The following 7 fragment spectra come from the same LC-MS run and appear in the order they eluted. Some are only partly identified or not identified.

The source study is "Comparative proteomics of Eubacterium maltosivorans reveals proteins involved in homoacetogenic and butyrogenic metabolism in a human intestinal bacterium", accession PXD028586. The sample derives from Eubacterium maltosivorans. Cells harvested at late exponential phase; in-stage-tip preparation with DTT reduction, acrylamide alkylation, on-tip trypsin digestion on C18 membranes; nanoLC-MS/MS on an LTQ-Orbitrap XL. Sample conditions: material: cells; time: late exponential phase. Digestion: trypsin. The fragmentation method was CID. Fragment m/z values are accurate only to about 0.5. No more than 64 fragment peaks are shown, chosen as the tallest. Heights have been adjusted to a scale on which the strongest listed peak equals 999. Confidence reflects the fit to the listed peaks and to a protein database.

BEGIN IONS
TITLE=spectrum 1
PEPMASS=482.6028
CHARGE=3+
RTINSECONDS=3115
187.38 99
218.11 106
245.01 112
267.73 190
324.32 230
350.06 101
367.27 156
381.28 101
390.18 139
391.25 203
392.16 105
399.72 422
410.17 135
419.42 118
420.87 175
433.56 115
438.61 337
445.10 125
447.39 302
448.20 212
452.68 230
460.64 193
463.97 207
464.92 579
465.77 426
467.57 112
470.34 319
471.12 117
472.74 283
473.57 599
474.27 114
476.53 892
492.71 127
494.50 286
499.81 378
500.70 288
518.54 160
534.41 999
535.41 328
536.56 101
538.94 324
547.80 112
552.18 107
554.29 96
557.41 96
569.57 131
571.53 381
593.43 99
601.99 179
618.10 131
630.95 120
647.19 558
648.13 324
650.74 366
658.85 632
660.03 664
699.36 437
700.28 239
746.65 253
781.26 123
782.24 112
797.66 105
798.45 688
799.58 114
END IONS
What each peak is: y3 +KDK (390.18) | y4 +G (447.39) | y5 +S (534.41) | y6++ +I (324.32) | y7 +V (746.65) | y12++ (658.85) | b5 (571.53) | b6 +Q (699.36) | b7 +V (798.45) | b7++ (399.72) | b9++ +IS (499.81) | precursor-H2O+++ (476.53) | y5 M+1 (535.41) | b6 M+1 (700.28) | b7 M+1 (799.58)
Rank 1: KDDIVQVISGKDK via the M+1 peak (prob. 90%)
Chemical formula: C62H109N17O22 | Calculated monoisotopic mass: 1443.7933 Da | Species: Eubacterium maltosivorans | Precursor neutral mass: 1444.787 Da (M+1 peak) | Order taken from the database: D2-V5, K11-K13

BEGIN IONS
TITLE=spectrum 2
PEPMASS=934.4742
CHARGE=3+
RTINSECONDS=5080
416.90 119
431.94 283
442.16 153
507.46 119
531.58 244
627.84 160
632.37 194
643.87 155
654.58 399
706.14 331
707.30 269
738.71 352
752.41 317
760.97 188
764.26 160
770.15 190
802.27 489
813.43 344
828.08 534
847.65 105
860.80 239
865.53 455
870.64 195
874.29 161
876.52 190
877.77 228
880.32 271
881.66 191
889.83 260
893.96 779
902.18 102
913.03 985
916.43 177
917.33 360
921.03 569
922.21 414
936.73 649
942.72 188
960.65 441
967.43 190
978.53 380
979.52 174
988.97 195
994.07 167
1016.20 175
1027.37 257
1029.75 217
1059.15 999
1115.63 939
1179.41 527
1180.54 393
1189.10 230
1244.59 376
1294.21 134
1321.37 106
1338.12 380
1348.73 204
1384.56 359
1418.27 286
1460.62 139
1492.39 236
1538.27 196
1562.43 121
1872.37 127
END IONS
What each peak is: y8 (880.32) | y9 +S (967.43) | y12++ +PKA (632.37) | y16++ (860.80) | y20++ (1059.15) | y21++ +L (1115.63) | y23++ +EQ (1244.59) | b7 (813.43) | b17++ (917.33) | y22++ or b11 (1179.41)
Rank 1: DVVEQLEAPVVETQPKASEEKTTSVS via the M+1 peak (prob. 80%); or DVVEQ[Deamidated]LEAPVVETQPKASEEKTTSVS (prob. 10%)
Species: Eubacterium maltosivorans | Precursor neutral mass: 2800.401 Da (M+1 peak)

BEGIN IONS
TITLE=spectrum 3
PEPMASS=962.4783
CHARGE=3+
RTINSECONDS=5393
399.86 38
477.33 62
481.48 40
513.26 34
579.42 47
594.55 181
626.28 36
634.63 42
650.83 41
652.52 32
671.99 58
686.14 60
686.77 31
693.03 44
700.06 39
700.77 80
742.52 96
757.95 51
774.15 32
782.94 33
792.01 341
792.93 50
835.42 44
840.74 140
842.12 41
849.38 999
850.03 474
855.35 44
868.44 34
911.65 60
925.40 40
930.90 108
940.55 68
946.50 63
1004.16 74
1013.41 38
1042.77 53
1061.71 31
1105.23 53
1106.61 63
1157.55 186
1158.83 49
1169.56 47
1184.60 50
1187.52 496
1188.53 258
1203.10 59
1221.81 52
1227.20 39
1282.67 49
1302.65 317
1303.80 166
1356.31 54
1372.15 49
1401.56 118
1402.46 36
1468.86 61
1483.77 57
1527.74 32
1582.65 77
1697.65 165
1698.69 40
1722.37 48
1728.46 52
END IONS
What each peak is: y10 (1187.52) | y10++ (594.55) | y11 +D (1302.65) | y12 +V (1401.56) | y13++ +L (757.95) | b16++ (792.01) | b17++ +D (850.03) | b26++ (1356.31) | y10-H2O (1169.56) | b17-H2O++ (840.74) | y10 M+1 (1188.53) | y11 M+1 (1303.80) | y12 M+1 (1402.46)
Rank 1: ALKCKIVGGCANNVLVDPQTGEELEER (prob. 90%)
Chemical formula: C121H205N35O42S2 | Calculated monoisotopic mass: 2884.4423 Da | Species: Eubacterium maltosivorans | Precursor neutral mass: 2884.413 Da | Order taken from the database: A1-V14, P18-E26

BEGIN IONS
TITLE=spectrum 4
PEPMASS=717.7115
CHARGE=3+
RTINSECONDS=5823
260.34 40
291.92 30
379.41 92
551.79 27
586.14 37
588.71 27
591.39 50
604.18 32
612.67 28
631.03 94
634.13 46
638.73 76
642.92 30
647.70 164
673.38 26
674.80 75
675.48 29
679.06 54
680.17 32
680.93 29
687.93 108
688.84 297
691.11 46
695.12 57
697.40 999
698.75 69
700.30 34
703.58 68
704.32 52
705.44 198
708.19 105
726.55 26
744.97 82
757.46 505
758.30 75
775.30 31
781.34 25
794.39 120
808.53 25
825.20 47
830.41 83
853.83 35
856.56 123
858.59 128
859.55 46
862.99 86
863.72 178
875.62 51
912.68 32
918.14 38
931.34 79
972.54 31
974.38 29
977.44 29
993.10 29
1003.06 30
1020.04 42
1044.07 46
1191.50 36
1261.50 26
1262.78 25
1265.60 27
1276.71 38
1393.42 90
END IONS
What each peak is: y2 +LK (260.34) | y7 (757.46) | y7++ (379.41) | y8 +V (856.56) | b6 (604.18) | b7 +T (705.44) | b11++ (591.39) | b12++ +L (647.70) | b13++ +V (697.40) | b15++ +PA (781.34) | y7 M+1 (758.30)
Rank 1: STTGEKTM[Oxidation]LDTLVPAVETLK via the M+1 peak (prob. 90%)
Chemical formula: C92H160N22O34S | Calculated monoisotopic mass: 2149.1188 Da | Species: Eubacterium maltosivorans | Precursor neutral mass: 2150.113 Da (M+1 peak) | Order taken from the database: S1-K6, M8-T11, P14-A15, V16-T18, L19-K20

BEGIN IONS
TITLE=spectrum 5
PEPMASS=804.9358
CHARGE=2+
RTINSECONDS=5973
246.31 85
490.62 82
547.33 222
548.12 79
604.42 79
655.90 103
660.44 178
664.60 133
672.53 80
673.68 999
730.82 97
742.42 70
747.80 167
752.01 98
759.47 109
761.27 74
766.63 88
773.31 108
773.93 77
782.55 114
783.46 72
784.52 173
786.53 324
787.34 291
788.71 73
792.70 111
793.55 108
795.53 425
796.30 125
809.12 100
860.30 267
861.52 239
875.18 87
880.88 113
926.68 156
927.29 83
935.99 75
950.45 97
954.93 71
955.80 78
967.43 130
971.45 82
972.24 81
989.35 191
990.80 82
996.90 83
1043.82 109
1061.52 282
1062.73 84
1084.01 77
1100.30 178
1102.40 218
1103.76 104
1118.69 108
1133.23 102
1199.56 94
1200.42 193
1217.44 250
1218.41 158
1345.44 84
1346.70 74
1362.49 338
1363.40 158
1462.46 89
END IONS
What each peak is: y7 (773.31) | y8 +S (860.30) | y9 +E (989.35) | y10 +L (1102.40) | y11 +D (1217.44) | y12++ +K (673.68) | b9 (1061.52) | b12 +GED (1362.49) | y11-NH3 (1200.42) | y12 or b12-NH3 (1345.44) | precursor-H2O++ (795.53) | y11 M+1 (1218.41) | b12 M+1 (1363.40)
Rank 1: YVKDLESLIGEDVK via the M+1 peak (prob. 99%)
Chemical formula: C72H118N16O25 | Calculated monoisotopic mass: 1606.8454 Da | Species: Eubacterium maltosivorans | Precursor neutral mass: 1607.857 Da (M+1 peak) | Order taken from the database: Y1-V2, G10-D12, V13-K14

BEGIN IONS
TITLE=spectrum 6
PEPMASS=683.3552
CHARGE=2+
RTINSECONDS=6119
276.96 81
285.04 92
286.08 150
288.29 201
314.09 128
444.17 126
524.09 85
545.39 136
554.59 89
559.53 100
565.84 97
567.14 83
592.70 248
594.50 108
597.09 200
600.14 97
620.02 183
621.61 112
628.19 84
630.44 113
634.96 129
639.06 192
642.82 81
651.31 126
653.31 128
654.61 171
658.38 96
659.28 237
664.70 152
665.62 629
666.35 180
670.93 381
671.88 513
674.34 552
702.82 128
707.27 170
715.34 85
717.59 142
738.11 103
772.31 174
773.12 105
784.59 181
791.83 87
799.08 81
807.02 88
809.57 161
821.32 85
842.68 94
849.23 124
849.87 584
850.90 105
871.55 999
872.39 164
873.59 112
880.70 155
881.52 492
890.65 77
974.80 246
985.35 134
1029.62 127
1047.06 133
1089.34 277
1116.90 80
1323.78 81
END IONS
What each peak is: y5 (659.28) | y6 +L (772.31) | y9 +DTT (1089.34) | b2 +IY (276.96) | b6 (707.27) | b7 +N (821.32) | y9++ or y4 (545.39) | precursor-H2O++ (674.34) | y6 M+1 (773.12)
Rank 1: IYDTTLNIIHY (prob. 99%)
Chemical formula: C64H96N14O19 | Calculated monoisotopic mass: 1364.6976 Da | Species: Eubacterium maltosivorans | Precursor neutral mass: 1364.696 Da | Termini: one end was not made by the enzyme | Order taken from the database: I1-Y2, D3-T5, I8-Y11

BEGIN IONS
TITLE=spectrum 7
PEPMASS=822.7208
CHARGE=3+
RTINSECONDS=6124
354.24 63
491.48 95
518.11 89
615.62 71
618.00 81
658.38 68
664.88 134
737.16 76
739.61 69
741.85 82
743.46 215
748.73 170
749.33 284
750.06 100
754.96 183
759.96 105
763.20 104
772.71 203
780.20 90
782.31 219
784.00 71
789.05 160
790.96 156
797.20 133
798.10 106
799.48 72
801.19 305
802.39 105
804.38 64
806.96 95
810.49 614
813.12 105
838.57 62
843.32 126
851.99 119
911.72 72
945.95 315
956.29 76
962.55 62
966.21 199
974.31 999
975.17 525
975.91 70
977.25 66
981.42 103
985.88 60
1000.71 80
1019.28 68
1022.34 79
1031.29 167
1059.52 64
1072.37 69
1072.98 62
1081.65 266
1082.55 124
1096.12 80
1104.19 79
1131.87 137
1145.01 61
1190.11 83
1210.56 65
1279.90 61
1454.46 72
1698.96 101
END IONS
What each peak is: y6 (749.33) | y13++ (772.71) | y15++ +GT (851.99) | y17++ +TS (945.95) | y18++ +G (974.31) | y19++ +I (1031.29) | y20++ +T (1081.65) | y21++ +T (1131.87) | b5 (518.11) | b8 +GTS (763.20) | b15++ (737.16) | b21++ (1096.12) | y10-NH3 (1210.56) | b7-H2O (658.38)
Rank 1: AMTTIGTSGTVFAYADEPMMDKK via the M+1 peak (prob. 90%)
Chemical formula: C106H169N25O36S3 | Calculated monoisotopic mass: 2464.1324 Da | Species: Eubacterium maltosivorans | Precursor neutral mass: 2465.141 Da (M+1 peak) | Order taken from the database: A1-M2, T7-S8, G9-T10, V11-A15, D16-E17, P18-D21